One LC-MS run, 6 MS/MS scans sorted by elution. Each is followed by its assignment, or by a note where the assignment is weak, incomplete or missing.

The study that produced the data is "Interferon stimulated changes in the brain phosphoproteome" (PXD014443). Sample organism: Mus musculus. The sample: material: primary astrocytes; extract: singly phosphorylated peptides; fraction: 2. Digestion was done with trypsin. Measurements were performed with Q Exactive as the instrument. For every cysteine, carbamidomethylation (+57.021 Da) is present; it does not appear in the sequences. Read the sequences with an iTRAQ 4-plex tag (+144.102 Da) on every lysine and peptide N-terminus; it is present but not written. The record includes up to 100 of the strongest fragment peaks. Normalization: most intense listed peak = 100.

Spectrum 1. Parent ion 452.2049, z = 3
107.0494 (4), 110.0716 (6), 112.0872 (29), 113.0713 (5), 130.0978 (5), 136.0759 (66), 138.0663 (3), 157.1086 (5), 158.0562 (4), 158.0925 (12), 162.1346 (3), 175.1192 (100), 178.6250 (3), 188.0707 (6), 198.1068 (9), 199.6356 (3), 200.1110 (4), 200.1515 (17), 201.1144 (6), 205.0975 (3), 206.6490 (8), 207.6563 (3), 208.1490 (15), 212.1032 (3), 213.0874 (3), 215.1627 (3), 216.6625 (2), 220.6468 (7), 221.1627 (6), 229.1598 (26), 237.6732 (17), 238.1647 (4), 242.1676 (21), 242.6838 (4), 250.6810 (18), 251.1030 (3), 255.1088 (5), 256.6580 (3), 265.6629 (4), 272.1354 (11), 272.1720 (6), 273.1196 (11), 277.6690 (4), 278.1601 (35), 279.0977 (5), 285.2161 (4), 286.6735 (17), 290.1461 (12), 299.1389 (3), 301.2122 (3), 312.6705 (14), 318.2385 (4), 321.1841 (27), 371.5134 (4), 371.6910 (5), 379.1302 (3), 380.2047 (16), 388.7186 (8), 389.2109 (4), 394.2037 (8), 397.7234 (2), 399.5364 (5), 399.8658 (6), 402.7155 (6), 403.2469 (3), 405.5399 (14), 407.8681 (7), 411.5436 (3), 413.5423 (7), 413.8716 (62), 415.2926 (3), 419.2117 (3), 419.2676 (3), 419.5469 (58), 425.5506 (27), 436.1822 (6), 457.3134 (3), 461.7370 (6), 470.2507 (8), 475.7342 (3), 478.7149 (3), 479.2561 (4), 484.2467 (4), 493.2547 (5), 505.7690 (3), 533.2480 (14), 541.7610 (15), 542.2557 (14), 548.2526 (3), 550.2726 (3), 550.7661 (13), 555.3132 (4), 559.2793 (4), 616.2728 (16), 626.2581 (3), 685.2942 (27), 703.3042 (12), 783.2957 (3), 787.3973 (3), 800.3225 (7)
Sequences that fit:
- RRDS[Phospho]YYDR | very strong, 99%
Modified residues: phosphorylation on S4; Molecular formula: C51[13C]3H84N18[15N]O20P
Identified fragments: 175.1192 [y1] | 290.1461 [y2] | 616.2728 [y4] | 301.2122 [b1] | 457.3134 [b2] | 229.1598 [b2 2+] | 286.6735 [b3 2+] | 157.1086 [y1-H2O] | 158.0925 [y1-NH3] | 272.1354 [y2-H2O] | 273.1196 [y2-NH3] | 436.1822 [y3-NH3] | 685.2942 [y5-H3PO4] | 800.3225 [y6-H3PO4] | 478.7149 [y7-H3PO4 2+] | 220.6468 [b2-NH3 2+] | 555.3132 [b3-NH3] | 277.6690 [b3-H2O 2+] | 278.1601 [b3-NH3 2+] | 321.1841 [b4-H3PO4 2+] | 402.7155 [b5-H3PO4 2+] | 484.2467 [b6-H3PO4 2+] | 541.7610 [b7-H3PO4 2+] | 419.5469 [parent-H3PO4 3+] | 251.1030 [int. YD-CO] | 279.0977 [int. YD] | 112.0872 [immonium R-NH3] | 136.0759 [immonium Y]

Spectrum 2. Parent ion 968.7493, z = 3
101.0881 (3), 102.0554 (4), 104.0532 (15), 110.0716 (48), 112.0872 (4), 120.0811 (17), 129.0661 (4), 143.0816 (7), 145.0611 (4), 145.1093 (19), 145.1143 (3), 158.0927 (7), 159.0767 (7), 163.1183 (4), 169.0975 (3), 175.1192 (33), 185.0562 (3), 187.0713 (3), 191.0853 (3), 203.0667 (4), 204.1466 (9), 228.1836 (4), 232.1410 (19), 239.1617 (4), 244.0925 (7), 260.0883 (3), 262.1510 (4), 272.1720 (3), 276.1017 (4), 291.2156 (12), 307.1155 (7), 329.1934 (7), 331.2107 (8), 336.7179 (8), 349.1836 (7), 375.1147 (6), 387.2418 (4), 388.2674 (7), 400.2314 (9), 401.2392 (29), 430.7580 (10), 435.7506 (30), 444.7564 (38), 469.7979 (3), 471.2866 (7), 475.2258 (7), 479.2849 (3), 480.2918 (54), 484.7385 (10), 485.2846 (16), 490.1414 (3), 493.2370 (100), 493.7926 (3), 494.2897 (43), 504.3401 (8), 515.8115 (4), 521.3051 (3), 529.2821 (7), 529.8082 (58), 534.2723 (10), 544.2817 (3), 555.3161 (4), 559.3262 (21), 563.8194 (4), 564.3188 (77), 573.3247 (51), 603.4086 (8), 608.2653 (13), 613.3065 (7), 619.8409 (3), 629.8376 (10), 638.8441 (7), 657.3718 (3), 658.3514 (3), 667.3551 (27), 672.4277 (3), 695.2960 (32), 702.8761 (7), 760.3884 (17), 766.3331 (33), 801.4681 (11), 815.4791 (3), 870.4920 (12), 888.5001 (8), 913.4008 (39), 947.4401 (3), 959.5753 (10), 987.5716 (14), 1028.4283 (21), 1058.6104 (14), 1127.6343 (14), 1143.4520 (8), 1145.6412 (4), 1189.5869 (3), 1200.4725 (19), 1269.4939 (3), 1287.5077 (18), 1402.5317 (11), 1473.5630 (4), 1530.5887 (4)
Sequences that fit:
- SVS[Phospho]KESVASMGADSGDDFASDGSSSR | very strong, 98%
Modified residues: phosphorylation on S3; Molecular formula: C107[13C]6H183N32[15N]2O51PS
Identified fragments: 175.1192 [y1] | 262.1510 [y2] | 349.1836 [y3] | 493.2370 [y5] | 608.2653 [y6] | 695.2960 [y7] | 766.3331 [y8] | 913.4008 [y9] | 1028.4283 [y10] | 1143.4520 [y11] | 1200.4725 [y12] | 1287.5077 [y13] | 1402.5317 [y14] | 1473.5630 [y15] | 1530.5887 [y16] | 232.1410 [b1] | 331.2107 [b2] | 158.0927 [y1-NH3] | 475.2258 [y5-H2O] | 1269.4939 [y13-H2O] | 400.2314 [b3-H3PO4] | 672.4277 [b4-H3PO4] | 336.7179 [b4-H3PO4 2+] | 801.4681 [b5-H3PO4] | 401.2392 [b5-H3PO4 2+] | 888.5001 [b6-H3PO4] | 444.7564 [b6-H3PO4 2+] | 484.7385 [b6-H2O 2+] | 987.5716 [b7-H3PO4] | 494.2897 [b7-H3PO4 2+] | 534.2723 [b7-H2O 2+] | 1058.6104 [b8-H3PO4] | 529.8082 [b8-H3PO4 2+] | 1145.6412 [b9-H3PO4] | 573.3247 [b9-H3PO4 2+] | 613.3065 [b9-H2O 2+] | 638.8441 [b10-H3PO4 2+] | 667.3551 [b11-H3PO4 2+] | 702.8761 [b12-H3PO4 2+] | 760.3884 [b13-H3PO4 2+] | 947.4401 [b17-H3PO4 2+] | 204.1466 [a1] | 129.0661 [int. GA] | 145.0611 [int. SG] | 159.0767 [int. AS] | 185.0562 [int. DS-H2O] | 187.0713 [int. AD] | 203.0667 [int. DS] | 244.0925 [int. GAD] | 260.0883 [int. DSG] | 276.1017 [int. SMG] | 375.1147 [int. DSGD] | 102.0554 [immonium E] | 104.0532 [immonium M] | 112.0872 [immonium R-NH3] | 120.0811 [immonium F] | 145.1093 [cleaved tag]

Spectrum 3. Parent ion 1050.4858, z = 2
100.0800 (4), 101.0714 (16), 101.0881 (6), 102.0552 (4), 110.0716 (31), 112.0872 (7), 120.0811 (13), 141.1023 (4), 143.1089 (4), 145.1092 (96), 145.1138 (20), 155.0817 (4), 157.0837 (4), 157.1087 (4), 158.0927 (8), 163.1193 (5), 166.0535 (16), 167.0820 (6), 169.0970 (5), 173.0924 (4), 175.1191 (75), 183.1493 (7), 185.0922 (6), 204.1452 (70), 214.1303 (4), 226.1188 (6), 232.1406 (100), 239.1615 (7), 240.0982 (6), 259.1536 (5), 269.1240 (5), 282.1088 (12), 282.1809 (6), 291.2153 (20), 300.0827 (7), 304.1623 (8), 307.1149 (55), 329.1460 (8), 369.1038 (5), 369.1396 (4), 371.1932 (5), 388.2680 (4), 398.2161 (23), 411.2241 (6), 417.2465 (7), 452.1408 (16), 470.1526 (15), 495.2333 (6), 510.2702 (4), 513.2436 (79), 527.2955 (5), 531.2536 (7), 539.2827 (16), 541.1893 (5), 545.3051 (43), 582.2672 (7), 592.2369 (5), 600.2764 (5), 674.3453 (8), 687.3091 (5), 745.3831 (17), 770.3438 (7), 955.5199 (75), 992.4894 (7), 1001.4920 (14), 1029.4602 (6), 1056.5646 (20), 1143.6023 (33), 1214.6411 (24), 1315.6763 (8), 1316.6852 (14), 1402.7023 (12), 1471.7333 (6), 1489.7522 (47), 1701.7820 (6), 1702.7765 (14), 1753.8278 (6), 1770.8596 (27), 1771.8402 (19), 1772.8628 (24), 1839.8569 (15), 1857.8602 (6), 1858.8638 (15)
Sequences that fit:
- SPS[Phospho]DSSTASTPIAEQIER | weak, 60%
- SPSDS[Phospho]STASTPIAEQIER | very weak, 35%
Identified fragments (top candidate): 175.1191 [y1] | 304.1623 [y2] | 417.2465 [y3] | 545.3051 [y4] | 674.3453 [y5] | 745.3831 [y6] | 955.5199 [y8] | 1056.5646 [y9] | 1143.6023 [y10] | 1214.6411 [y11] | 1315.6763 [y12] | 1402.7023 [y13] | 1489.7522 [y14] | 232.1406 [b1] | 157.1087 [y1-H2O] | 158.0927 [y1-NH3] | 527.2955 [y4-H2O] | 1471.7333 [y14-H2O] | 1770.8596 [y17-H3PO4] | 398.2161 [b3-H3PO4] | 513.2436 [b4-H3PO4] | 600.2764 [b5-H3PO4] | 687.3091 [b6-H3PO4] | 204.1452 [a1] | 1001.4920 [parent-H3PO4 2+] | 155.0817 [int. TA-H2O] | 173.0924 [int. TA] | 282.1809 [int. PIA] | 329.1460 [int. AEQ] | 371.1932 [int. EQI] | 411.2241 [int. PIAE] | 539.2827 [int. PIAEQ] | 101.0714 [immonium Q] | 102.0552 [immonium E] | 112.0872 [immonium R-NH3] | 145.1092 [cleaved tag]

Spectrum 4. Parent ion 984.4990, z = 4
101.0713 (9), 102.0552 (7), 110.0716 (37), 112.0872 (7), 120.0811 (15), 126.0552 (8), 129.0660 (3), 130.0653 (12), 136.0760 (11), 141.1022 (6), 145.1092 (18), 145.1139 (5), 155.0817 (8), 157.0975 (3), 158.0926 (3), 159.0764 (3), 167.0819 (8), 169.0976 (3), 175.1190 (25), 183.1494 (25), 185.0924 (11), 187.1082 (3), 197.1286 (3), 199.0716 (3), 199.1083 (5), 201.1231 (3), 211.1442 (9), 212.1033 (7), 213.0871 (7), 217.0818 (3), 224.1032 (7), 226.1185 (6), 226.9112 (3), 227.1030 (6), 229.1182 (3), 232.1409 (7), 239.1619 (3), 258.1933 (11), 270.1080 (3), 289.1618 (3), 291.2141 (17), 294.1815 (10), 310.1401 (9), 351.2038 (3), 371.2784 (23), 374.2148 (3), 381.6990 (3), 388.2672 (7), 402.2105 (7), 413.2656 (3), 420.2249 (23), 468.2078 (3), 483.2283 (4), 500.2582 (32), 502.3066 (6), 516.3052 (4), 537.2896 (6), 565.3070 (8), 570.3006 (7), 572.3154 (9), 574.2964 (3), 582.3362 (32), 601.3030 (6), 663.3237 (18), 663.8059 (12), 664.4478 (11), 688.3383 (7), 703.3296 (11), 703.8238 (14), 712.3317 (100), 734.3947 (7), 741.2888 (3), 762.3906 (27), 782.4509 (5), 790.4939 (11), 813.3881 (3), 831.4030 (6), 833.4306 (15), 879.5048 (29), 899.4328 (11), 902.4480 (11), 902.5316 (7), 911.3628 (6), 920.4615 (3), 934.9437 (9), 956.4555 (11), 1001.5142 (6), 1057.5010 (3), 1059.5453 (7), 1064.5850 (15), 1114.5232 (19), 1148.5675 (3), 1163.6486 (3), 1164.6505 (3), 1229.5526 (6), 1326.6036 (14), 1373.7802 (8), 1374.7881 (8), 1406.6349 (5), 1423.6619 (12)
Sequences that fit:
- ESPGVENKLIPPVGS[Phospho]PGSSTPLPPDGTGPNSTPNNR | very weak, 35%
- ESPGVENKLIPPVGSPGSST[Phospho]PLPPDGTGPNSTPNNR | very weak, 30%
- ESPGVENKLIPPVGSPGSS[Phospho]TPLPPDGTGPNSTPNNR | very weak, 10%
- ESPGVENKLIPPVGSPGS[Phospho]STPLPPDGTGPNSTPNNR | very weak, 10%
Identified fragments (top candidate): 175.1190 [y1] | 289.1618 [y2] | 500.2582 [y4] | 601.3030 [y5] | 688.3383 [y6] | 899.4328 [y8] | 956.4555 [y9] | 1057.5010 [y10] | 1114.5232 [y11] | 1229.5526 [y12] | 1326.6036 [y13] | 663.8059 [y13 2+] | 1423.6619 [y14] | 712.3317 [y14 2+] | 565.3070 [b8 2+] | 158.0926 [y1-NH3] | 483.2283 [y4-NH3] | 1406.6349 [y14-NH3] | 703.3296 [y14-H2O 2+] | 703.8238 [y14-NH3 2+] | 270.1080 [int. PDG] | 294.1815 [int. PPV] | 310.1401 [int. PPD] | 351.2038 [int. PPVG] | 468.2078 [int. PPDGT] | 102.0552 [immonium E] | 112.0872 [immonium R-NH3] | 145.1092 [cleaved tag]

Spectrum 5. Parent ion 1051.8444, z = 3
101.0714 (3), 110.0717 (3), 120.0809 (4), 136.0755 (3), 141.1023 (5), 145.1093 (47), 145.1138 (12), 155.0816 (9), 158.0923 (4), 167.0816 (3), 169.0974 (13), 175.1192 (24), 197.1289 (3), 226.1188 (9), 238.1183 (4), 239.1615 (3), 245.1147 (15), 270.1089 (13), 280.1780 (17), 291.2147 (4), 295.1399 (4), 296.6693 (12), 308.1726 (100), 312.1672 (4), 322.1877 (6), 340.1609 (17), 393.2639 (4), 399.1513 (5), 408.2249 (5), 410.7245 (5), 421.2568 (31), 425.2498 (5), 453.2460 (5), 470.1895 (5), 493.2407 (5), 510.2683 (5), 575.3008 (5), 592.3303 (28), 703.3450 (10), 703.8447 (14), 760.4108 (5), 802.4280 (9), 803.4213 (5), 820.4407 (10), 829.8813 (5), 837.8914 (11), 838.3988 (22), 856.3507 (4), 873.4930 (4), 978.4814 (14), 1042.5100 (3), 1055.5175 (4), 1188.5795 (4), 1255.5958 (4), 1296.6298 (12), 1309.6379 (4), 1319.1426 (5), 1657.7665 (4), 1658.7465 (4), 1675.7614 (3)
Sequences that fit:
- YIPGANLGTS[Phospho]PALPGDEAAGAADLDNRFR | moderate, 80%
- YIPGANLGT[Phospho]SPALPGDEAAGAADLDNRFR | very weak, 10%
Identified fragments (top candidate): 175.1192 [y1] | 322.1877 [y2] | 592.3303 [y4] | 296.6693 [y4 2+] | 820.4407 [y6] | 410.7245 [y6 2+] | 703.3450 [y13 2+] | 837.8914 [y16 2+] | 978.4814 [y19 2+] | 308.1726 [b1] | 421.2568 [b2] | 760.4108 [b6] | 873.4930 [b7] | 158.0923 [y1-NH3] | 575.3008 [y4-NH3] | 802.4280 [y6-H2O] | 803.4213 [y6-NH3] | 1188.5795 [y11-NH3] | 1657.7665 [y16-NH3] | 280.1780 [a1] | 393.2639 [a2] | 141.1023 [int. PA-CO] | 155.0816 [int. PG] | 169.0974 [int. PA] | 226.1188 [int. PGA] | 270.1089 [int. PGD] | 340.1609 [int. PGAN] | 399.1513 [int. PGDE] | 453.2460 [int. PGANL] | 470.1895 [int. PGDEA] | 510.2683 [int. PGANLG] | 120.0809 [immonium F] | 136.0755 [immonium Y] | 145.1093 [cleaved tag] | 703.8447 [y13 2+ 13C] | 838.3988 [y16 2+ 13C]

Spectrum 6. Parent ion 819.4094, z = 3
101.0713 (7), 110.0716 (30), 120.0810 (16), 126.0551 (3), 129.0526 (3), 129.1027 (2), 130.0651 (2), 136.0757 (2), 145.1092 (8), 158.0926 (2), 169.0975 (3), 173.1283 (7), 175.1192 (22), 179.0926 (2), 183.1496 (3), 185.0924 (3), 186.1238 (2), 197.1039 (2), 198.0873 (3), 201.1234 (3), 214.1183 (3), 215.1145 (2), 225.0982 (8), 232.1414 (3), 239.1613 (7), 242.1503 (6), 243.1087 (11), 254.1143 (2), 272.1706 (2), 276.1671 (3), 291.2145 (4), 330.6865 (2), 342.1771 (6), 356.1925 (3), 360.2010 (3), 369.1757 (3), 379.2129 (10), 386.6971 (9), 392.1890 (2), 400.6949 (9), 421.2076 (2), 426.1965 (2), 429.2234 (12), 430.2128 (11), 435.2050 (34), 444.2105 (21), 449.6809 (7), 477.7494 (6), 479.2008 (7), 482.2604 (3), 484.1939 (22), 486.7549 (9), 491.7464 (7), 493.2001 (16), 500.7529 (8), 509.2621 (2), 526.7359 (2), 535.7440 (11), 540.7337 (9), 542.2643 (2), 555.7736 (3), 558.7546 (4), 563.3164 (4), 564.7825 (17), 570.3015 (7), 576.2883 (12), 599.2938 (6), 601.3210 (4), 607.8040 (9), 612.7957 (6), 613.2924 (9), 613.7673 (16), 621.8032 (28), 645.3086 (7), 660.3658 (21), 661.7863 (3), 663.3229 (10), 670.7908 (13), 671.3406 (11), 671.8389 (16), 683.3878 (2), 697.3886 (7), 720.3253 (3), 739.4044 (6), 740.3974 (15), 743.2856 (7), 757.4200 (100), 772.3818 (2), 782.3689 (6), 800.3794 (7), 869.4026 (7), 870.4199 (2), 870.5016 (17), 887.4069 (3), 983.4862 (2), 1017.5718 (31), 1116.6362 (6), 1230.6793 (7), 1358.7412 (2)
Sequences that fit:
- SQS[Phospho]FSHSIQNVFLPPSSITR | strong, 90%
Modified residues: phosphorylation on S3; Molecular formula: C103[13C]3H167N29[15N]O35P
Identified fragments: 175.1192 [y1] | 276.1671 [y2] | 563.3164 [y5] | 660.3658 [y6] | 330.6865 [y6 2+] | 757.4200 [y7] | 379.2129 [y7 2+] | 870.5016 [y8] | 1017.5718 [y9] | 1116.6362 [y10] | 1230.6793 [y11] | 1358.7412 [y12] | 232.1414 [b1] | 360.2010 [b2] | 449.6809 [b6 2+] | 493.2001 [b7 2+] | 613.7673 [b9 2+] | 670.7908 [b10 2+] | 720.3253 [b11 2+] | 158.0926 [y1-NH3] | 186.1238 [y3-H2O 2+] | 739.4044 [y7-H2O] | 740.3974 [y7-NH3] | 429.2234 [b3-H3PO4] | 576.2883 [b4-H3PO4] | 663.3229 [b5-H3PO4] | 743.2856 [b5-H2O] | 800.3794 [b6-H3PO4] | 400.6949 [b6-H3PO4 2+] | 887.4069 [b7-H3PO4] | 444.2105 [b7-H3PO4 2+] | 484.1939 [b7-H2O 2+] | 500.7529 [b8-H3PO4 2+] | 540.7337 [b8-H2O 2+] | 564.7825 [b9-H3PO4 2+] | 621.8032 [b10-H3PO4 2+] | 661.7863 [b10-H2O 2+] | 671.3406 [b11-H3PO4 2+] | 173.1283 [int. SI-CO] | 185.0924 [int. PS] | 197.1039 [int. SH-CO] | 201.1234 [int. SI] | 214.1183 [int. NV] | 215.1145 [int. QN-CO] | 225.0982 [int. SH] | 242.1503 [int. IQ] | 243.1087 [int. QN] | 342.1771 [int. QNV] | 356.1925 [int. IQN] | 369.1757 [int. PPSS] | 482.2604 [int. PPSSI] | 101.0713 [immonium Q] | 110.0716 [immonium H] | 120.0810 [immonium F] | 145.1092 [cleaved tag] | 671.8389 [b11-H3PO4 2+ 13C]